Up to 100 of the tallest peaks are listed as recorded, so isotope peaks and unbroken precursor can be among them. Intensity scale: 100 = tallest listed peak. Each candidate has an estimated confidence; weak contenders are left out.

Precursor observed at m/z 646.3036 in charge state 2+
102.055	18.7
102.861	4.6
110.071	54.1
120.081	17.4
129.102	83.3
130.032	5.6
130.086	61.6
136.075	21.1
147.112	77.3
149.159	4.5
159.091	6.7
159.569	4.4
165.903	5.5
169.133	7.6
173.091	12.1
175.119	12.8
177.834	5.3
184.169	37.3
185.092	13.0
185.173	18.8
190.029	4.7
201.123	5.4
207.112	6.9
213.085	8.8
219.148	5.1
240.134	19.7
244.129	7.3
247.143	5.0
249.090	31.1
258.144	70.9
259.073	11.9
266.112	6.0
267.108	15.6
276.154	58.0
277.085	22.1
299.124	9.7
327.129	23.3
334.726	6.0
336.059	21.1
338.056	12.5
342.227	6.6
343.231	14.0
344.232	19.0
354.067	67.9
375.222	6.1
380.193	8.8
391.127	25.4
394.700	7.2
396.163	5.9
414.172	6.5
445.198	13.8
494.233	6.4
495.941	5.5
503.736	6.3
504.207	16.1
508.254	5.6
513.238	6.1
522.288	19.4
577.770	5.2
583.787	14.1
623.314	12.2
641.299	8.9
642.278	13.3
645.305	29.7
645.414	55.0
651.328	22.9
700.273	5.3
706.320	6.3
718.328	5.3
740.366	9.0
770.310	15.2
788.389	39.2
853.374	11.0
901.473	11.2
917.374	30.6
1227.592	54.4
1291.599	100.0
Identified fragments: y1+ (147.112), y2+ (276.154), y3+ (375.222), y4+ (522.288), y5+ (651.328), y6+ (788.389), y6++ (394.700), y7+ (901.473), y8++ (508.254), b2+ (277.085), b3+ (391.127), b4+ (504.207), b6+ (770.310), b7+ (917.374), y1-H2O+ (129.102), y1-NH3+ (130.086), y2-H2O+ (258.144), b2-CH4SO+ (213.085), b2-H2O+ (259.073), b3-CH4SO+ (327.129), b7-CH4SO+ (853.374), a2+ (249.090), p+ (1291.599), internal-FV-CO (219.148), internal-FV (247.143), internal-HE (267.108), internal-LHE (380.193), internal-HEF-H2O (396.163), internal-HEF (414.172), internal-ENLH (494.233), imm E (102.055), imm H (110.071), imm F (120.081)
Sequences that fit:
- M(+15.99)ENLHEFVEK 99%
PTMs: oxidation on M1
Elemental formula: C56H86N14O19S
Mass error: +0.9 ppm
Intensity explained: 59%
Order taken from the database: M1-E2

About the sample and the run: Digestion of the proteins employed trypsin. Acquisition instrument: Q Exactive. Peaks come from MaxQuant's processed lists, in which most multiply charged fragments are given as 1+.